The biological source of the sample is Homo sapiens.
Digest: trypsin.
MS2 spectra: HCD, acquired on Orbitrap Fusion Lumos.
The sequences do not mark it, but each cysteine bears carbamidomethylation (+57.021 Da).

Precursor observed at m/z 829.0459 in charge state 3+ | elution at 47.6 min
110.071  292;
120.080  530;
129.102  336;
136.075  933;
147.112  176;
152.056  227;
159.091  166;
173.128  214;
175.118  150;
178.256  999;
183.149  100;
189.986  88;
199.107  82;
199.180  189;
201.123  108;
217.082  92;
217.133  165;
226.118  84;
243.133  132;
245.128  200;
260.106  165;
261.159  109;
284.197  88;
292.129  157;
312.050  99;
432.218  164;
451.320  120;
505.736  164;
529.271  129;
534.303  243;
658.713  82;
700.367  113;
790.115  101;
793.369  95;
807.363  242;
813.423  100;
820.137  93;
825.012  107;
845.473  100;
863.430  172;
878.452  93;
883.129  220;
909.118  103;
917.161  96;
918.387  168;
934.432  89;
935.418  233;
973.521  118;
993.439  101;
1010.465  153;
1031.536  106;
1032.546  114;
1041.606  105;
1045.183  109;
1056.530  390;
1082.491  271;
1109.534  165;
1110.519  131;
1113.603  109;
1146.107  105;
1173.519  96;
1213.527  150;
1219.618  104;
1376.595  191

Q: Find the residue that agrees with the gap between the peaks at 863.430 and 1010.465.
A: Difference 147.035, in line with methionine (M) with oxidation (residue mass 147.035).

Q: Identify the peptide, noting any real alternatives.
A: PFIDLNYM[Oxidation]VYMFQYDSTHGK (confident)

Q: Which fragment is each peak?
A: 110.071: imm. H, 120.080: imm. F, 129.102: y1-H2O+, 136.075: imm. Y, 147.112: y1+, 217.133: a2+, 245.128: b2+, 529.271: y5+, 700.367: b6+, 807.363: y7+, 863.430: b7+, 918.387: y8-NH3+, 935.418: y8+, 993.439: b8-NH3+, 1010.465: b8+, 1082.491: y9+, 1109.534: b9+, 1213.527: y10+, 1376.595: y11+

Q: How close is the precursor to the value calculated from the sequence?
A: +1.2 ppm, based on a calculated m/z of 829.0449.